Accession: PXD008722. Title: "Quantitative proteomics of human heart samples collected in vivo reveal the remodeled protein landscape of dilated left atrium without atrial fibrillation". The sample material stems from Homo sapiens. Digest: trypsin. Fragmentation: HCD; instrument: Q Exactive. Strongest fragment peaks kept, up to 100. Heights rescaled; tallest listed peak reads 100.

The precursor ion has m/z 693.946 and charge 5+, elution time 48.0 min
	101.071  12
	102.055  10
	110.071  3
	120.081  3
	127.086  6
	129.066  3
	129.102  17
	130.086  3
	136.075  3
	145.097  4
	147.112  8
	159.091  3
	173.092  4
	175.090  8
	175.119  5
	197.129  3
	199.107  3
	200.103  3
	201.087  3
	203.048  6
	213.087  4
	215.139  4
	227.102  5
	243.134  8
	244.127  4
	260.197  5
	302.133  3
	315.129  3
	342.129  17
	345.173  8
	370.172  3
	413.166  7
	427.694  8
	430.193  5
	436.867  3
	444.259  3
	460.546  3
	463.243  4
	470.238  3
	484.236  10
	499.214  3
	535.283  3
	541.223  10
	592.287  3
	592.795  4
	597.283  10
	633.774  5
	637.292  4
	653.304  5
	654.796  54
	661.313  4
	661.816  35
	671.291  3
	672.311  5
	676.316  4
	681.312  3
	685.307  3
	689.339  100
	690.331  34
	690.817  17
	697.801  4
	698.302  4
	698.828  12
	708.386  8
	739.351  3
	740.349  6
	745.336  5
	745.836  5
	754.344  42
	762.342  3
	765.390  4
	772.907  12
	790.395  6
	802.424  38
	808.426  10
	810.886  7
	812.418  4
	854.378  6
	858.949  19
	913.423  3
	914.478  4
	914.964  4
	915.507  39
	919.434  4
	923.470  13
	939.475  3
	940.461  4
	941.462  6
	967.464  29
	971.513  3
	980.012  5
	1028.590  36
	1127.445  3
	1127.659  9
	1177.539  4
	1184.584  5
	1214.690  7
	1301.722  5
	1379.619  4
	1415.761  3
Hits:
- AMKDGVHDIPEDAQLETAENSSVIIIPEC(cam)KR (99%)
Modified residues: carbamidomethylation on C29
Explained intensity: 70%
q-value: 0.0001
From protein: Titin (TTN, Q8WZ42)
Species: Homo sapiens
Stretches of unproven order: A1-H7, P10-E11, C29-K30
Interpreted peaks: 689.339 [y5] | 654.796 [b12++] | 754.344 [b14++] | 915.507 [y7] | 802.424 [y6] | 1028.590 [y8] | 967.464 [b9] | 858.949 [y15++] | 342.129 [int. PED] | 923.470 [y16++] | 772.907 [y13++] | 101.071 [imm Q] | 484.236 [b9++] | 102.055 [imm E] | 541.223 [int. PEDAQ] | 808.426 [y14++] | 597.283 [b11++] | 1127.659 [y9] | 427.694 [b8++] | 243.134 [int. LE] | 175.090 [a2] | 345.173 [y5++] | 708.386 [y12++] | 810.886 [b15++] | 413.166 [int. PEDA] | 1214.690 [y10] | 854.378 [b8] | 980.012 [y17++] | 227.102 [int. PE] | 745.836 [b14-NH3++] | 1301.722 [y11] | 745.336 [b14-H2O++] | 672.311 [y5-NH3] | 175.119 [y1] | 1379.619 [b13] | 463.243 [y3] | 173.092 [int. TA] | 145.097 [int. TA-CO] | 244.127 [int. KD] | 215.139 [int. LE-CO] | 914.964 [y16-NH3++] | 739.351 [b7] | 200.103 [int. AQ] | 201.087 [int. AE] | 592.287 [y4] | 436.867 [b12+++] | 1415.761 [y12] | 315.129 [int. DAQ] | 939.475 [a9] | 681.312 [b13-H2O++] | 199.107 [int. PE-CO] | 460.546 [b13+++] | 302.133 [int. ETA] | 110.071 [imm H]